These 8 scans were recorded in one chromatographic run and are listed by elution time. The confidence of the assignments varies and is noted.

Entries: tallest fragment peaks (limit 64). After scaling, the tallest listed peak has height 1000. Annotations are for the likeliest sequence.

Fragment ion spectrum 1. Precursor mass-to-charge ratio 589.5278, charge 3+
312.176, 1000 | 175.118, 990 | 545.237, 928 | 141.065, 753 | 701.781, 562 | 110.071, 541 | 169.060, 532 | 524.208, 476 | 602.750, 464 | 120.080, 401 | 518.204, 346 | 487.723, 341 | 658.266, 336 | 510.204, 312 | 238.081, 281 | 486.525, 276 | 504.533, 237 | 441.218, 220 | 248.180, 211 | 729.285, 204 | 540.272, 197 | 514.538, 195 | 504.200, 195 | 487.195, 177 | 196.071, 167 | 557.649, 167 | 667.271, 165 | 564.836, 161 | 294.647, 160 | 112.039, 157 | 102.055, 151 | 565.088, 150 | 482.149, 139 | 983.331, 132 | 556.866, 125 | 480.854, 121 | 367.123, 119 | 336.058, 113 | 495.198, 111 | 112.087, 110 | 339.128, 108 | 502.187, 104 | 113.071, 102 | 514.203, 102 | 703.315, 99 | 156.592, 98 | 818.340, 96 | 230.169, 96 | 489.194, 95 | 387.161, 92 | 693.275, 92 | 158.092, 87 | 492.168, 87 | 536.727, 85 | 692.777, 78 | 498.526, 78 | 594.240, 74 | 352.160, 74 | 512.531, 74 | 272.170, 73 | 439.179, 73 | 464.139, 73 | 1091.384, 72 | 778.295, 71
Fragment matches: y1 +R (175.118), y2 +H (312.176), y2(2+) (156.592), y3 +E (441.218), y4(2+) +F (294.647), y5 +D (703.315), y5(2+) (352.160), y6 +D (818.340), y7(2+) +R (487.723), y8(2+) +D (545.237), y9(2+) +D (602.750), y10(2+) +E (667.271), y1-17 (158.092), y8-17(2+) (536.727), y9-17(2+) (594.240), y10-18(2+) (658.266), y11-98(2+) (701.781), b2-98 (169.060), b3-98 (336.058), parent-98(3+) (556.866), internal DDR (387.161), internal DDRD (502.187), imm E (102.055), imm H (110.071), imm R-17 (112.087), imm F (120.080)
Peptide call: [Acetyl]-S[Phospho]GS[Phospho]EDDRDDFEHR
Confidence in the match: confident, 99%
Other contenders: n/a
Monoisotopic mass: 1765.5618 Da
Error: -0.1 ppm
Intensity explained: 55%
Cleavages seen: 10 of 12
Organism: Danio rerio

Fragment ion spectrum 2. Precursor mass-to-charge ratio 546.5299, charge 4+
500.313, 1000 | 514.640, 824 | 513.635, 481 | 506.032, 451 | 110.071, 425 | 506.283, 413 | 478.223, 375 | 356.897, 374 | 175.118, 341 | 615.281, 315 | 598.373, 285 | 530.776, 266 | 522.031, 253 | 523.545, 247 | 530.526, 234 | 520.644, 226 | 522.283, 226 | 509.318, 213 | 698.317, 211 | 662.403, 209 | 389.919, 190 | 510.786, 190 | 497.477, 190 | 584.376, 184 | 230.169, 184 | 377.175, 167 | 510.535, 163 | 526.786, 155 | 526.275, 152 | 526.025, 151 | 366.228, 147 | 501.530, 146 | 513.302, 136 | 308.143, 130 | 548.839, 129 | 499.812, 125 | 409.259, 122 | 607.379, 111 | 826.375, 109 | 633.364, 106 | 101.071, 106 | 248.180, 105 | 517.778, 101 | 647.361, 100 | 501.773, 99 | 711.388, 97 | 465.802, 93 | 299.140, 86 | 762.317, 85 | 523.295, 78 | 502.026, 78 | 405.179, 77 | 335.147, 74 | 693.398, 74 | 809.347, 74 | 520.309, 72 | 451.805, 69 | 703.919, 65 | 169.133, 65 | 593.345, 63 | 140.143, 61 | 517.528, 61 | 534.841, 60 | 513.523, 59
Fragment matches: y1 +R (175.118), y3 +SD (377.175), y4 +T (478.223), y5 +H (615.281), y5(2+) (308.143), y6 +M[Oxidation] (762.317), b3(2+) +[TMT6plex]-TEK[TMT6plex] (409.259), b4(2+) +L (465.802), b7(2+) +S[Phospho]PV (647.361), b8(2+) +Q (711.388), y5-18(2+) (299.140), y6-64 (698.317), y7-64 (826.375), b5-98(2+) (500.313), b6-98(2+) (548.839), b7-98(2+) (598.373), b8-98(2+) (662.403), parent-98(4+) (522.031), parent-64(4+) (530.526), imm Q (101.071), imm H (110.071), intact tag (230.169), parent-98(4+) isotope (522.283), parent-64(4+) isotope (530.776)
Peptide call: [TMT6plex]-TEK[TMT6plex]LS[Phospho]PVQM[Oxidation]HTSDR
Confidence in the match: confident, 99%
Other contenders: n/a
Monoisotopic mass: 2182.0859 Da
Error: +2.1 ppm
Intensity explained: 45%
Cleavages seen: 8 of 13
Organism: Danio rerio

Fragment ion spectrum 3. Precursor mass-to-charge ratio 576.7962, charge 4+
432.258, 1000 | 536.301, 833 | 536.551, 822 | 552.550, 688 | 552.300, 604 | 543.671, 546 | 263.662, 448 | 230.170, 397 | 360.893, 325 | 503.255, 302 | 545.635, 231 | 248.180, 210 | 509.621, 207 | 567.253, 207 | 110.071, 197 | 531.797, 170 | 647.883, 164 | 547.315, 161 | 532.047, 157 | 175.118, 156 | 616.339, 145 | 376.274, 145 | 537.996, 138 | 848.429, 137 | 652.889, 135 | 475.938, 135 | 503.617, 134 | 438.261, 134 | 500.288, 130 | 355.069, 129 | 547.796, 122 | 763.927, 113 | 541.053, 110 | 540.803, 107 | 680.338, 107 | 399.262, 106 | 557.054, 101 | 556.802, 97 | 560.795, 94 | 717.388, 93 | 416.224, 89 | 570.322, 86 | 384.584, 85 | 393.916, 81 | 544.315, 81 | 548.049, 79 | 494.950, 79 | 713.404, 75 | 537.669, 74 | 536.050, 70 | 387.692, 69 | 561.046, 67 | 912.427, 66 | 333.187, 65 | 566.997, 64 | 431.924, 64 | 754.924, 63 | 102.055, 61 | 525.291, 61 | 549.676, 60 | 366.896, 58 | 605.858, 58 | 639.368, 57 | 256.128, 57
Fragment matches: y1 +R (175.118), y3 +TG (333.187), y5 +SM[Oxidation] (567.253), y6 +L (680.338), y8 +MT (912.427), y4-64 (416.224), y5-64 (503.255), y6-64 (616.339), y7-64 (717.388), y8-64 (848.429), b9-98(2+) (647.883), b10-98(2+) (713.404), b11-98(2+) (763.927), parent-98(4+) (552.300), parent-64(4+) (560.795), intact tag (230.170), parent-98(4+) isotope (552.550), parent-64(4+) isotope (561.046)
Peptide call: [TMT6plex]-RPGGK[TMT6plex]GS[Phospho]VDMTLSM[Oxidation]TGR
Confidence in the match: fairly confident, 90%
Other contenders: n/a
Monoisotopic mass: 2303.1533 Da
Error: +1.0 ppm
Intensity explained: 30%
Cleavages seen: 5 of 16
Organism: Danio rerio

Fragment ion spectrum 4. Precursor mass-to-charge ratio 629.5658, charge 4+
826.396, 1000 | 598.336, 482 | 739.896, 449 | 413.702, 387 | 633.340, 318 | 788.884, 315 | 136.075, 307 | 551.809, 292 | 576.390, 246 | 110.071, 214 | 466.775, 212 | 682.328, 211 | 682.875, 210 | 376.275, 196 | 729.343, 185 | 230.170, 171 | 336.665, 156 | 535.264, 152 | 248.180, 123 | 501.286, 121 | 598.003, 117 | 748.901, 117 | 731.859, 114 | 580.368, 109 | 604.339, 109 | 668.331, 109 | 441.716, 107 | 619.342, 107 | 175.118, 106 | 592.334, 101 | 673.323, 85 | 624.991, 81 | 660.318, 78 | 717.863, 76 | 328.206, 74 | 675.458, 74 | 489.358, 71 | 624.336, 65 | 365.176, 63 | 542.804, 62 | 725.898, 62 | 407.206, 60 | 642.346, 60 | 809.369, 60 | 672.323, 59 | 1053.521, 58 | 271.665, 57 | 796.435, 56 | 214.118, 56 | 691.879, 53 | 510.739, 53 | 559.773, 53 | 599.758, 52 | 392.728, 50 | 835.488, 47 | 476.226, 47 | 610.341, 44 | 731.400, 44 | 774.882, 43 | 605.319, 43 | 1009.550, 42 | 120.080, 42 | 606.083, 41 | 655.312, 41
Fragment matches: y1 +R (175.118), y3 +MT (407.206), y4 +Q (535.264), y5 +H (672.323), y5(2+) (336.665), y6 +G (729.343), y6(2+) (365.176), y7 +P (826.396), y7(2+) (413.702), y9 +NI (1053.521), b4(2+) (466.775), b7(2+) +S[Phospho]TY (682.328), b8(2+) +V (731.859), b9(2+) +N (788.884), y7-17 (809.369), b5-98(2+) (501.286), b6-98(2+) (551.809), b7-98(2+) (633.340), b7-18(2+) (673.323), b8-98(2+) (682.875), b9-98(2+) (739.896), b10-98(2+) (796.435), internal VN (214.118), imm H (110.071), imm Y (136.075), intact tag (230.170)
Peptide call: [TMT6plex]-EK[TMT6plex]TDS[Phospho]TYVNIPGHQMTR
Confidence in the match: fairly confident, 90%
Other contenders: [TMT6plex]-EK[TMT6plex]TDST[Phospho]YVNIPGHQMTR - doubtful, 5%
Positional isomers that this scan does not fully resolve.
Monoisotopic mass: 2514.2344 Da
Error: -0.1 ppm
Intensity explained: 62%
Cleavages seen: 10 of 16
Organism: Danio rerio

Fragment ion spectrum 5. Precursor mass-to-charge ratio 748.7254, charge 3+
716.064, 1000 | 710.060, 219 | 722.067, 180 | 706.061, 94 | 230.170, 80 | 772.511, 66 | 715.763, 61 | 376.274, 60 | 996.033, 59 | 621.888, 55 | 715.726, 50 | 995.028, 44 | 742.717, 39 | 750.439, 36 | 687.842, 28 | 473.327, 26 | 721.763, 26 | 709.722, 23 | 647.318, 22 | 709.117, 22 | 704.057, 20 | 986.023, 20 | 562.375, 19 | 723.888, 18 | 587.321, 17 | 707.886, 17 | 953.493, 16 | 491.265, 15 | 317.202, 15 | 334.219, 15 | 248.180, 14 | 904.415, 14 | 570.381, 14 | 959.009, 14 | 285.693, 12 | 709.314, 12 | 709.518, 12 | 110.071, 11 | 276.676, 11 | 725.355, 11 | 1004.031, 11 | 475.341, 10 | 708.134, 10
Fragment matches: y1 +K[TMT6plex] (376.274), y2 +V (475.341), y3 +S (562.375), y5 +PL (772.511), y9(2+) (621.888), y11(2+) +QE (750.439), b1 +[TMT6plex]-S (317.202), b3 +SS (491.265), b5-98 (647.318), b7-98 (904.415), b11-98(2+) (687.842), parent-98(3+) (716.064), parent-18(3+) (742.717), intact tag (230.170)
Peptide call: [TMT6plex]-SSSSS[Phospho]QESLNRPLSVK[TMT6plex]
Confidence in the match: tentative, 55%
Other contenders: [TMT6plex]-SSSS[Phospho]SQESLNRPLSVK[TMT6plex] - tentative, 40%
Positional isomers that this scan does not fully resolve.
Organism: Danio rerio

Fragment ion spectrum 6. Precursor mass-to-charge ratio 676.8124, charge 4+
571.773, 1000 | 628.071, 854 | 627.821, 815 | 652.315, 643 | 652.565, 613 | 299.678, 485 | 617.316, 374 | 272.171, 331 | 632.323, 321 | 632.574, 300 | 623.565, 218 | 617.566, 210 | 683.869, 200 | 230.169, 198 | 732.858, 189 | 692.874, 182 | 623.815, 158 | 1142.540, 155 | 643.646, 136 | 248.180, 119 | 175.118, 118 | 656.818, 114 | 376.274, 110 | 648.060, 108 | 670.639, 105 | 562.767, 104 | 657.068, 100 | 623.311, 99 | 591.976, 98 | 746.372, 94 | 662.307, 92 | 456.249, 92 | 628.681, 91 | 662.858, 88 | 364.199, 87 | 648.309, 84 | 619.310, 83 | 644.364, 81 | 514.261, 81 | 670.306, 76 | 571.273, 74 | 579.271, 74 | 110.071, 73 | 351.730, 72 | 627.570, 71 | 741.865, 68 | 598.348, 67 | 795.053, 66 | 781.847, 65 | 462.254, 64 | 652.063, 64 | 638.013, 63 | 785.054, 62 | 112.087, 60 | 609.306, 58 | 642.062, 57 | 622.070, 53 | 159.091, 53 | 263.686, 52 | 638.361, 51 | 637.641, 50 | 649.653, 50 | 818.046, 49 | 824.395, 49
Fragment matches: y1 +R (175.118), y2 +P (272.171), y9(2+) (781.847), b3 +[TMT6plex]-RPD (598.348), b3(2+) (299.678), b4(2+) +E (364.199), b6(2+) +WN (514.261), b7 +D (1142.540), b7(2+) (571.773), y9-98(2+) (732.858), b7-18(2+) (562.767), parent-98(4+) (652.315), imm R-17 (112.087), imm W (159.091), intact tag (230.169), parent-98(4+) isotope (652.565)
Peptide call: [TMT6plex]-RPDEWNDPWC[Carbamidomethyl]RS[Phospho]K[TMT6plex]S[Phospho]PR
Confidence in the match: fairly confident, 90%
Other contenders: n/a
Monoisotopic mass: 2703.2184 Da
Error: +0.8 ppm
Intensity explained: 39%
Cleavages seen: 6 of 15
Organism: Danio rerio

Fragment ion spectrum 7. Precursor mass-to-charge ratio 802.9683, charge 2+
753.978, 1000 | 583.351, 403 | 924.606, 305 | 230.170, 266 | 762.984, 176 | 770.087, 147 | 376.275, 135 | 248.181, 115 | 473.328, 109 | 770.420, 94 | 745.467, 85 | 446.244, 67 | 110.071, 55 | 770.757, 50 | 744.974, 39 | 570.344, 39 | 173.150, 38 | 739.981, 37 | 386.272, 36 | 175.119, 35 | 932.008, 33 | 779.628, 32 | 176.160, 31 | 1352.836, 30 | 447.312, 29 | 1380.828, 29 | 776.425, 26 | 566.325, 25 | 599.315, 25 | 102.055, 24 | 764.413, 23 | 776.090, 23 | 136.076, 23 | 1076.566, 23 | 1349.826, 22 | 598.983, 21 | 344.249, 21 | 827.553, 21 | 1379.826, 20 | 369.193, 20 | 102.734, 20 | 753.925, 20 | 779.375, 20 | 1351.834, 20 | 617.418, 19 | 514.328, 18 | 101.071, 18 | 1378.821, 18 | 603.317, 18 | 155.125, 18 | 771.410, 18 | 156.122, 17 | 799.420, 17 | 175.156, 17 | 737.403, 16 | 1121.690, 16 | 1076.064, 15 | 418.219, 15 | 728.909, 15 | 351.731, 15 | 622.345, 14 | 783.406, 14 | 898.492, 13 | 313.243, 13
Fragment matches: y1 +K[TMT6plex] (376.275), y2 +A (447.312), y4 +GL (617.418), y6 +PL (827.553), y7 +P (924.606), b1 +[TMT6plex]-R (386.272), b3 +GA (514.328), y10-98 (1121.690), b4-98 (583.351), parent-98(2+) (753.978), intact tag (230.170)
Peptide call: [TMT6plex]-RGAS[Phospho]PPLGLAK[TMT6plex]
Confidence in the match: confident, 99%
Other contenders: n/a
Monoisotopic mass: 1603.9217 Da
Error: +0.2 ppm
Intensity explained: 54%
Cleavages seen: 7 of 10
Organism: Danio rerio

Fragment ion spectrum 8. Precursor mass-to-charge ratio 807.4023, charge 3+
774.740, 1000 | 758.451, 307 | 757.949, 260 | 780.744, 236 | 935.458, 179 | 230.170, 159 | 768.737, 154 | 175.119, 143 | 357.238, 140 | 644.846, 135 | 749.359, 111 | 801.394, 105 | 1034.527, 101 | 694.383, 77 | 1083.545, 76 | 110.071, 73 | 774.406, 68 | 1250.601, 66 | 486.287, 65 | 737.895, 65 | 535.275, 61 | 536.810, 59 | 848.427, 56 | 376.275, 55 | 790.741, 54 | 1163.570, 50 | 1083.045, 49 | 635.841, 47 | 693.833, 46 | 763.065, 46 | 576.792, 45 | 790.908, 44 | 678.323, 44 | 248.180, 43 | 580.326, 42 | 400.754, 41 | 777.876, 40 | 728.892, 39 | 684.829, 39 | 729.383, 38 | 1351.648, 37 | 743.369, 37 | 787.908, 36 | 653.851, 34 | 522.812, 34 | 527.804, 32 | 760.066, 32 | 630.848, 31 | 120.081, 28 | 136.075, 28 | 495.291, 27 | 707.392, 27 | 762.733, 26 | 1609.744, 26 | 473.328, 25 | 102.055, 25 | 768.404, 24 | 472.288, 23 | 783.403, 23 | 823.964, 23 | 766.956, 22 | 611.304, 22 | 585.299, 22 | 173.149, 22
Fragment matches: y1 +R (175.119), y5 (678.323), y6 +A (749.359), y7 +V (848.427), y8 +S (935.458), y9 +V (1034.527), y10 +E (1163.570), y11 +S (1250.601), y12 +T (1351.648), y15 +SGN (1609.744), b6(2+) (535.275), b9(2+) +TSE (693.833), b10(2+) +V (743.369), b3-98(2+) (357.238), b4-98(2+) (400.754), b6-98(2+) (486.287), b7-98(2+) (536.810), b7-18(2+) (576.792), b8-98(2+) (580.326), b9-98(2+) (644.846), b9-18(2+) (684.829), b10-98(2+) (694.383), b11-98(2+) (737.895), b11-18(2+) (777.876), parent-98(3+) (774.740), parent-18(3+) (801.394), imm E (102.055), intact tag (230.170)
Peptide call: [TMT6plex]-K[TMT6plex]GS[Phospho]SGNTSEVSVAC[Carbamidomethyl]LTER
Confidence in the match: fairly confident, 95%
Other contenders: n/a
Monoisotopic mass: 2419.1820 Da
Error: +1.3 ppm
Intensity explained: 58%
Cleavages seen: 10 of 17
Organism: Danio rerio

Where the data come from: The sample comes from Danio rerio. Recorded for this sample: material: liver; extract: IMAC phosphopeptide enrichment; tmt mix: wild type and elovl6 knockout livers. Digestion was done with trypsin. The fragmentation method was HCD, and the measurements were made on Q Exactive Plus.